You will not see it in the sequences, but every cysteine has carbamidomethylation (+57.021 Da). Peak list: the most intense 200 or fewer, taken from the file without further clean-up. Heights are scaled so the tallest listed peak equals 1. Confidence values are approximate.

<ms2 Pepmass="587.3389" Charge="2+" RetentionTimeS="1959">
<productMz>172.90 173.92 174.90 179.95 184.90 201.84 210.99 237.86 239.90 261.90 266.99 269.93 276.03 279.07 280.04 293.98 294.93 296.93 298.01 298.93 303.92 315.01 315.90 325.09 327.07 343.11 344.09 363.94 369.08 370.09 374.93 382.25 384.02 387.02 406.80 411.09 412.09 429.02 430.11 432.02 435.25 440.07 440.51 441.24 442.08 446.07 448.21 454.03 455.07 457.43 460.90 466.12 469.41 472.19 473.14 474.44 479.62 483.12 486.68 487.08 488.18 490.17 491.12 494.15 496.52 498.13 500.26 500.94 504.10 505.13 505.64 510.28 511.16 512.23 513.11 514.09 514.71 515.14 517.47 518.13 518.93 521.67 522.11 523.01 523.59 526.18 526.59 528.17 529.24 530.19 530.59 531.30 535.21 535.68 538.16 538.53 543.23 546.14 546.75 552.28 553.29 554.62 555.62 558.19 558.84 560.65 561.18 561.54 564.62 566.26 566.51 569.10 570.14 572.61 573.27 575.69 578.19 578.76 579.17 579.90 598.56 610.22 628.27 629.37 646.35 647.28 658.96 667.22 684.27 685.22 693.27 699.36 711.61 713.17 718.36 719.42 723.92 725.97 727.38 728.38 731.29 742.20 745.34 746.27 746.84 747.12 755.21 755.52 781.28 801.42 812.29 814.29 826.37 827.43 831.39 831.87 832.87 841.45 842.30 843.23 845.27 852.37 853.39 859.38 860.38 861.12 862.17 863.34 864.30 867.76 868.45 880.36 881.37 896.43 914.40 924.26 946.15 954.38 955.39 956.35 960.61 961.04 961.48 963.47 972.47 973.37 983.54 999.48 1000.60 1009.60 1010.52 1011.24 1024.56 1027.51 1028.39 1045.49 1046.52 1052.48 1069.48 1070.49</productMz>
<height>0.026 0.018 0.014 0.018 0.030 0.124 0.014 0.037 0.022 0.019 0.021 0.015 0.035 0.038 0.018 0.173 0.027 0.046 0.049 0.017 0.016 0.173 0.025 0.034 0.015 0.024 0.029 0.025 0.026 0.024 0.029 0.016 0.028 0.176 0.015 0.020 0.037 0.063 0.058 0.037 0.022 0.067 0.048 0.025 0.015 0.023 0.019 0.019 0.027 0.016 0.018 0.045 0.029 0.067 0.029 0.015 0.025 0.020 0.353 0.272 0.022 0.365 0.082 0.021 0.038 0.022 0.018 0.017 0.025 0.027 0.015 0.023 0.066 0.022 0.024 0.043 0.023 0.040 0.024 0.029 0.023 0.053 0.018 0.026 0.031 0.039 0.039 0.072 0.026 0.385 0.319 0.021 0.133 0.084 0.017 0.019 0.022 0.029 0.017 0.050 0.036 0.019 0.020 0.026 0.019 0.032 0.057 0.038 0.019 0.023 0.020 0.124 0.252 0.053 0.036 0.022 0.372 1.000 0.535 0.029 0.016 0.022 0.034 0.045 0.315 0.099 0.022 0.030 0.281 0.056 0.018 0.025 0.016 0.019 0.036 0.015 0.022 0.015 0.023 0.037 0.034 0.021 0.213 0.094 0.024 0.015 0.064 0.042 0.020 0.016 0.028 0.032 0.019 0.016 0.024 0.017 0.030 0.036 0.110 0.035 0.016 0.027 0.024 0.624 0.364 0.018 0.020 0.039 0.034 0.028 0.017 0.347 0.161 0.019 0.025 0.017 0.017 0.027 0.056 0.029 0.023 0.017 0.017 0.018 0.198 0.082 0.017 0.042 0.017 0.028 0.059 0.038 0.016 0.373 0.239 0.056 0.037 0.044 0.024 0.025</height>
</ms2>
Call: NSLNVRPVFK, 99%
PTMs: none
Mass error: -2.8 ppm
Share of listed intensity explained: 56%
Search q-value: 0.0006
Fragment assignments: y2 293.98, y4 490.17, y5 646.35, y6 745.34, y7 859.38, y8 972.47, y8++ 486.68, y9++ 530.19, b2 201.84, b3 315.01, b4 429.02, b5 528.17, b6 684.27, b7 781.28, b8 880.36, b9 1027.51, y2-H2O 276.03, y4-H2O 472.19, y7-NH3 842.30, b2-NH3 184.90, b3-NH3 298.01, b4-NH3 412.09, b5-NH3 511.16, b6-NH3 667.22, b8-NH3 863.34, precursor-H2O++ 578.76, precursor-NH3++ 579.17, y4 M+1 491.12, b5-NH3 M+1 512.23, b5 M+1 529.24, y5 M+1 647.28, b6 M+1 685.22, y6 M+1 746.27, y7-NH3 M+1 843.23, y7 M+1 860.38, b8 M+1 881.37, y8 M+1 973.37, b9 M+1 1028.39

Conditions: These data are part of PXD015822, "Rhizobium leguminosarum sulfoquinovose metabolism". The sample was sourced from Rhizobium cf. leguminosarum. The study examines how Rhizobium leguminosarum metabolises sulfoquinovose by comparing whole-cell proteomes of cultures grown with and without sulfoquinovose. Five biological replicates per growth condition were analysed by label-free quantification. Sample details: material: whole cell lysate; treatment: sulfoquinovose. The digestion used trypsin. MS instrument: LTQ Orbitrap Elite | fragmentation: CID. Fragment masses are of low resolution, good to about 0.5 m/z.